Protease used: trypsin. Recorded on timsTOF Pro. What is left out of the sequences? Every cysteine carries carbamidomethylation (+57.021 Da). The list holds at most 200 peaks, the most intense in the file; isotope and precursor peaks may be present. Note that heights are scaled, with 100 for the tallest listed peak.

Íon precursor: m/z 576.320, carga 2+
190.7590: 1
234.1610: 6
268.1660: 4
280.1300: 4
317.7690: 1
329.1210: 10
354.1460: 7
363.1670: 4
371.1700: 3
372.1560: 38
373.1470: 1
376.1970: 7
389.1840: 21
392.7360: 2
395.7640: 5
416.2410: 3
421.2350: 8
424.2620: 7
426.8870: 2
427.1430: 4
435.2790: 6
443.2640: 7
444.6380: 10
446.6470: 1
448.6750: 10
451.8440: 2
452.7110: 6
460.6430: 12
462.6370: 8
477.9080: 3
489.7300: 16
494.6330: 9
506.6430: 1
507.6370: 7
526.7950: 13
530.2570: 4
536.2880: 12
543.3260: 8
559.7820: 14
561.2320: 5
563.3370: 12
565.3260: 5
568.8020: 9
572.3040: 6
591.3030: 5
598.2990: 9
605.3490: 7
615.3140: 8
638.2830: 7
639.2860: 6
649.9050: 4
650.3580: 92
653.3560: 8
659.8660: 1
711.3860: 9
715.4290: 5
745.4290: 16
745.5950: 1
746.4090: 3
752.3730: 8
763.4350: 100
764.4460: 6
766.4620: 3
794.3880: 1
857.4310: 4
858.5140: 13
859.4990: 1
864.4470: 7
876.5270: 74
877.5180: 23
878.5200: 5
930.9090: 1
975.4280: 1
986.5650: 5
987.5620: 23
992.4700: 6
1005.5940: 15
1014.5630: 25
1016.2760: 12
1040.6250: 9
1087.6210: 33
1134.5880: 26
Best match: M(+15.99)QLLSQFLR
Confidence: 98%
Modified residues: oxidation on M1 | Explained intensity: 46% | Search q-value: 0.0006 | Neutral mass: 1150.625 Da
Ion assignments:
ion	m/z
internal SQF	363.1670
b3-H2O	371.1700
b3-NH3	372.1560
b3	389.1840
y3	435.2790
y4	563.3370
y5	650.3580
b6-CH4SO	653.3560
y6-H2O	745.4290
y6-NH3	746.4090
y6	763.4350
y7-H2O	858.5140
y7-NH3	859.4990
y7	876.5270
y8-H2O	986.5650
y8-NH3	987.5620